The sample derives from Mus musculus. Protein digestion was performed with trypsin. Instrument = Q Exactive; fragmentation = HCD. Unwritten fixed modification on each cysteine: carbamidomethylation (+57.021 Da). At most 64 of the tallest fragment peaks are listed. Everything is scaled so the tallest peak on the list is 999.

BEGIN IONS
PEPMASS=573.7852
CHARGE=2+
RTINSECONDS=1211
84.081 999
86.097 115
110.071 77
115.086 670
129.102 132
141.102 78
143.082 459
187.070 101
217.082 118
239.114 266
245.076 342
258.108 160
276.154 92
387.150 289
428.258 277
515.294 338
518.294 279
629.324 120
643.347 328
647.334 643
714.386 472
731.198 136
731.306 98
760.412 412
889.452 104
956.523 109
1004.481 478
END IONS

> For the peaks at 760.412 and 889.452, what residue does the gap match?
The spacing comes out at 129.040. That corresponds to glutamate (E), residue mass 129.043.

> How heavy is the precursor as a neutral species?
The value is 1145.556 Da, the product of (m/z − 1.00728) and 2.

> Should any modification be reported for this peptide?
Yes. Modification list: a diglycine remnant of ubiquitin on K7.

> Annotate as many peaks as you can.
276.154 = y2 +EK, 518.294 = y3 +K[GG], 647.334 = y4 +E, 760.412 = y5 +I, 889.452 = y6 +E, 1004.481 = y7 +D, 143.082 = b2 +AA, 258.108 = b3 +D, 387.150 = b4 +E, 129.102 = y1-H2O, 629.324 = y4-H2O, 115.086 = a2, 187.070 = AD internal, 217.082 = DE-CO internal, 245.076 = DE internal, 84.081 = imm K-NH3, 86.097 = imm L/I

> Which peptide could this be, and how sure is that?
AADEIEK[GG]EK (99%)